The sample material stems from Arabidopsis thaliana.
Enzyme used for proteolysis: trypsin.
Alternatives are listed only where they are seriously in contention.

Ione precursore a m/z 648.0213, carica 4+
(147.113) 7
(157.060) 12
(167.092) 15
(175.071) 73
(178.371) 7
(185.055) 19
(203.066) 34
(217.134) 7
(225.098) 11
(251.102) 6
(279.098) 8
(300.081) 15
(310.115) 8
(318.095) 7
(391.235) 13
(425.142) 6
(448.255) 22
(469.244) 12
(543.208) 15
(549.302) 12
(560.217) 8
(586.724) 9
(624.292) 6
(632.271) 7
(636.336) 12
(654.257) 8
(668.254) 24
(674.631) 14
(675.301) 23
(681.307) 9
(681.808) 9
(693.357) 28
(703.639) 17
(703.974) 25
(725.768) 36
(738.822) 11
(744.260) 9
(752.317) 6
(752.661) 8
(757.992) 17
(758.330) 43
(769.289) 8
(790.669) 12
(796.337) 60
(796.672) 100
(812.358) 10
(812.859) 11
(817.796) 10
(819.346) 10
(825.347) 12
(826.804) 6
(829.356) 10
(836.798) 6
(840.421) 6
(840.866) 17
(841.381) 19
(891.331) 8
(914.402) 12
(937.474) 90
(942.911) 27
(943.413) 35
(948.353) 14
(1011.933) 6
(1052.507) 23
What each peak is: {"147.113": "y1", "175.071": "a2", "185.055": "b2-H2O", "203.066": "b2", "225.098": "internal-SH", "251.102": "internal-YS", "279.098": "internal-DY", "300.081": "b3-H2O", "310.115": "internal-DH[Carbamidomethyl]", "318.095": "b3", "391.235": "y3", "425.142": "internal-DDH[Carbamidomethyl]", "448.255": "y4", "469.244": "y9++", "549.302": "y5", "636.336": "y6", "674.631": "y18+++", "681.307": "y12++", "681.808": "y12++ 13C", "693.357": "y7", "703.639": "y19+++", "703.974": "y19+++ 13C", "738.822": "y13++", "744.260": "b7-H2O", "757.992": "y20+++", "758.330": "y20+++ 13C", "769.289": "b13++", "796.337": "y21+++", "796.672": "y21+++ 13C", "812.358": "y14++", "812.859": "y14++ 13C", "817.796": "b14-H2O++", "825.347": "y22+++", "826.804": "b14++", "840.421": "y8", "840.866": "y15++", "891.331": "b8-H2O", "914.402": "y16++", "937.474": "y9", "942.911": "y17++", "943.413": "y17++ 13C", "948.353": "b9-H2O", "1052.507": "y10"}
Peptide: DSDYSHGFGFDDH[Carbamidomethyl]DPFGSTGPFK
Assignment confidence: fair, 65%
Close rivals: DSDYSHGFGFDD[Carbamidomethyl]HDPFGSTGPFK (speculative, 5%)
Observed mass: 2588.056 Da